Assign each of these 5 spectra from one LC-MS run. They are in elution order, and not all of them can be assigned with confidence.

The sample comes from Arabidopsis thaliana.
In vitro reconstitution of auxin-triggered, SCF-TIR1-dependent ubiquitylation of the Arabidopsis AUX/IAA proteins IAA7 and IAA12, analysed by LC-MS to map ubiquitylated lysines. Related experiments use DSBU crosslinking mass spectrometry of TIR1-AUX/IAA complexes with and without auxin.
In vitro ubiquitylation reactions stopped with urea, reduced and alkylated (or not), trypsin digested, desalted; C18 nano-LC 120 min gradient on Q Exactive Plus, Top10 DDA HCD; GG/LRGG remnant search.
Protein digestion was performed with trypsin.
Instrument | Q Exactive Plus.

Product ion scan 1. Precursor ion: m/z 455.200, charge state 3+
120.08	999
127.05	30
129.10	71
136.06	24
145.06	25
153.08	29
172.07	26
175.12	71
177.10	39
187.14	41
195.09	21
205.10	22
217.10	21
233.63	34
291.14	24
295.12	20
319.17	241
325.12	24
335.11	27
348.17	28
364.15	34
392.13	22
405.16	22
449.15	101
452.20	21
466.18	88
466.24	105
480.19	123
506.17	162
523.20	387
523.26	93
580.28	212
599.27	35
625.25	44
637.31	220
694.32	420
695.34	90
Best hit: (carb)-HGGGGGGFGGGGFGSR [80%]
Peaks accounted for:
- 120.08: imm(F)
- 127.05: GS-H2O internal
- 145.06: GS internal
- 153.08: a1
- 172.07: GGG internal
- 175.12: y1
- 177.10: GF-CO internal
- 205.10: GF internal
- 233.63: y4^2+
- 295.12: b3
- 319.17: y3
- 364.15: b9^2+
- 466.18: b6
- 466.24: y4
- 523.20: b7
- 523.26: y5
- 580.28: y6
- 637.31: y7
- 694.32: y8

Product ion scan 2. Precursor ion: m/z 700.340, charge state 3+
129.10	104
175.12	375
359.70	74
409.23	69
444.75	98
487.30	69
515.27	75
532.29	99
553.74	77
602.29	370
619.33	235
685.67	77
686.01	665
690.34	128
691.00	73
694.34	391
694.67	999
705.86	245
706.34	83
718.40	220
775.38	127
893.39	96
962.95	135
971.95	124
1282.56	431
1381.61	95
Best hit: (carb)-GGGGGGFRGFSSGSAVVSGGSRR [35%]
Peaks accounted for:
- 175.12: y1
- 359.70: y7^2+
- 409.23: y8^2+
- 444.75: y9^2+
- 515.27: y5-NH3
- 532.29: y5
- 553.74: b13-H2O^2+
- 602.29: y6-NH3
- 619.33: y6
- 694.34: p-H2O^3+
- 694.67: p-NH3^3+
- 705.86: y15^2+
- 718.40: y7
- 775.38: y16-NH3^2+
- 893.39: b10
- 962.95: b22^2+
- 1282.56: b15
- 1381.61: b16

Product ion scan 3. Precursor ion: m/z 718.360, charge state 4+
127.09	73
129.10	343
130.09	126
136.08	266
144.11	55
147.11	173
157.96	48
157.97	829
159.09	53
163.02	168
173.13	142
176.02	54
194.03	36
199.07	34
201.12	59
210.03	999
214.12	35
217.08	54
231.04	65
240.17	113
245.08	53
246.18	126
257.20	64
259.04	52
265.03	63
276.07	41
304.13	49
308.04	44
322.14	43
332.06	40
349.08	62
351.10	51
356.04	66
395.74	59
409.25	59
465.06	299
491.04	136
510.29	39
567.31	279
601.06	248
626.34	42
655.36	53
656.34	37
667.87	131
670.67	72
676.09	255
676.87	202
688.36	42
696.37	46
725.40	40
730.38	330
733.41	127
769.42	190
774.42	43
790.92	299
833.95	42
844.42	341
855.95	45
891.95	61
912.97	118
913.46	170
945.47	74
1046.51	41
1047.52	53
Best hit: (carb)-KIKSTRPYSFTLDEDTTNYGTYVK [35%]; K(carb)IKSTRPYSFTLDEDTTNYGTYVK [25%]; KIK(carb)STRPYSFTLDEDTTNYGTYVK [20%]
Peaks accounted for, taking the likeliest candidate:
- 129.10: y1-H2O
- 130.09: y1-NH3
- 136.08: imm(Y)
- 144.11: a1
- 147.11: y1
- 201.12: b5^3+
- 246.18: y2
- 257.20: a2
- 304.13: YGT-H2O internal
- 322.14: YGT internal
- 409.25: y3
- 510.29: y4
- 567.31: y5
- 626.34: b10^2+
- 667.87: b11-H2O^2+
- 676.87: b11^2+
- 730.38: y6
- 733.41: b12^2+
- 790.92: b13^2+
- 844.42: y7
- 912.97: b15^2+
- 913.46: b15^2+ iso1
- 945.47: y8
- 1046.51: y9
- 1047.52: y9 iso1

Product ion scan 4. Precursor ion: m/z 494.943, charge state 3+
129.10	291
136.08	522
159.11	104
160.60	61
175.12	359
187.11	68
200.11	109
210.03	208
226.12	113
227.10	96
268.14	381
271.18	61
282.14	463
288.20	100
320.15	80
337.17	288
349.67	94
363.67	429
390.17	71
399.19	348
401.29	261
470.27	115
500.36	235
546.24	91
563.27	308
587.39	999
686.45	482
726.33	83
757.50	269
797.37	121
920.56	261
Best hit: (carb)-RHPEYAVSVLLR [90%]
Monoisotopic mass: 1481.8103 Da
Cleavages seen: 10 of 11
Organism: Bos taurus
Stretches of unproven order: P3-E4
Peaks accounted for:
- 136.08: imm(Y)
- 159.11: VS-CO internal
- 175.12: y1
- 187.11: VS internal
- 200.11: b1
- 227.10: PE internal
- 271.18: y2-NH3
- 282.14: b4^2+
- 288.20: y2
- 320.15: b2-NH3
- 337.17: b2
- 363.67: b5^2+
- 390.17: PEY internal
- 399.19: b6^2+
- 401.29: y3
- 500.36: y4
- 546.24: b4-NH3
- 563.27: b4
- 587.39: y5
- 686.45: y6
- 726.33: b5
- 757.50: y7
- 797.37: b6
- 920.56: y8

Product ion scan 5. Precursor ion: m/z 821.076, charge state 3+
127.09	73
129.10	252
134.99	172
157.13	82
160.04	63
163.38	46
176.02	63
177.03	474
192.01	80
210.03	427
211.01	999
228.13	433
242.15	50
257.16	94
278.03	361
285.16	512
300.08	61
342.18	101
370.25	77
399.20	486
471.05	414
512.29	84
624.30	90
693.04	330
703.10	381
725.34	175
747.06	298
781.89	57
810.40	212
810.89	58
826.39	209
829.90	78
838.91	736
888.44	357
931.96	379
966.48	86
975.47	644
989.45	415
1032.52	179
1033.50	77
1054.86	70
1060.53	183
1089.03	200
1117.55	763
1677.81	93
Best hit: (carb)-AIGGGLSSVGGGSSTIKYTTTSSSSR [85%]
Monoisotopic mass: 2460.2092 Da
Cleavages seen: 15 of 25
Organism: Homo sapiens
Stretches of unproven order: A1-I2, G12-I16, T21-R26
Peaks accounted for:
- 228.13: b2
- 257.16: a3
- 285.16: b3
- 342.18: b4
- 399.20: b5
- 512.29: b6
- 624.30: y6
- 725.34: y7
- 781.89: y15^2+
- 810.40: y16^2+
- 826.39: y8
- 829.90: y17-H2O^2+
- 838.91: y17^2+
- 888.44: y18^2+
- 931.96: y19^2+
- 966.48: y20-H2O^2+
- 975.47: y20^2+
- 989.45: y9
- 1060.53: y22^2+
- 1089.03: y23^2+
- 1117.55: y10